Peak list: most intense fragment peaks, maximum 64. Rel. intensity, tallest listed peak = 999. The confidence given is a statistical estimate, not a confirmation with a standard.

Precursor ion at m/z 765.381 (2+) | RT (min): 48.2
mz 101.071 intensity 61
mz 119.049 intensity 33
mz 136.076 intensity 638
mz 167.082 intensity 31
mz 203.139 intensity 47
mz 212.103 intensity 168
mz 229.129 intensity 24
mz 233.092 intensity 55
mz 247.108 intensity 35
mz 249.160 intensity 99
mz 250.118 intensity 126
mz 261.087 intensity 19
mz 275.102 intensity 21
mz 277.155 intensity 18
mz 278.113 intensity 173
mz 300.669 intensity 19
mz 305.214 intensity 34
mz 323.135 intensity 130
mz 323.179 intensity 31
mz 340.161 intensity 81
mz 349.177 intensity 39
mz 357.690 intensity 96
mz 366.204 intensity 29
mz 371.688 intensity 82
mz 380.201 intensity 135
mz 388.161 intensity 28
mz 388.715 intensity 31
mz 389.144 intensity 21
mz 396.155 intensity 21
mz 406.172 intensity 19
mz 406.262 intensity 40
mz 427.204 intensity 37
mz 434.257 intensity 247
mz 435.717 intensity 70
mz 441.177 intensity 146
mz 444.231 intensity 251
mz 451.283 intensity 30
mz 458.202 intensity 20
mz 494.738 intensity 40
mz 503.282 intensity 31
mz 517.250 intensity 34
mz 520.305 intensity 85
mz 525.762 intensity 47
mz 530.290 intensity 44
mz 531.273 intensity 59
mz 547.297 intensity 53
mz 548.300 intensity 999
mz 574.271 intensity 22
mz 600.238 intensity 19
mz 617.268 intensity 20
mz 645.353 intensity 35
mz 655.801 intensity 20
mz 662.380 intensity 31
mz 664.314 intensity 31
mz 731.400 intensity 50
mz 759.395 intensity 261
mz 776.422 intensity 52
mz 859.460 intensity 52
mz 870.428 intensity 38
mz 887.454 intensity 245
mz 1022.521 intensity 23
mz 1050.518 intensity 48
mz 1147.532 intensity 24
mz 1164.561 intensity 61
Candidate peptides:
1. [TMTpro]-ENPNQYNYIA, probability 0.99
Chemical formula: C62[13C]7H101N15[15N]2O22
Calculated mass: 1528.7483 Da
Share of listed intensity explained: 71%
Cleavages seen: 8 of 9
Source protein: Cullin-4B (CUL4B, Q13620)
Taxon: Homo sapiens
Order not fixed by the main ion series: I9-A10
Marked peaks: 203.139 [y2], 366.204 [y3], 434.257 [b1], 548.300 [b2], 645.353 [b3], 759.395 [b4], 887.454 [b5], 1050.518 [b6], 1164.561 [b7], 530.290 [b2-H2O], 531.273 [b2-NH3], 870.428 [b5-NH3], 1147.532 [b7-NH3], 406.262 [a1], 520.305 [a2], 731.400 [a4], 859.460 [a5], 1022.521 [a6], 212.103 [internal NP], 249.160 [internal YI-CO], 250.118 [internal YN-CO], 277.155 [internal YI], 278.113 [internal YN], 340.161 [internal PNQ], 406.172 [internal NQY], 441.177 [internal YNY], 617.268 [internal PNQYN], 101.071 [imm Q], 136.076 [imm Y], 305.214 [tag ion]

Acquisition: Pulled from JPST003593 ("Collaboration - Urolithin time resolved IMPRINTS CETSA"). The sample was obtained from Homo sapiens. Experimental condition: strain: HEK293; material: cells; fraction: 2. Proteolytic enzyme: trypsin. Setup: Q Exactive, HCD.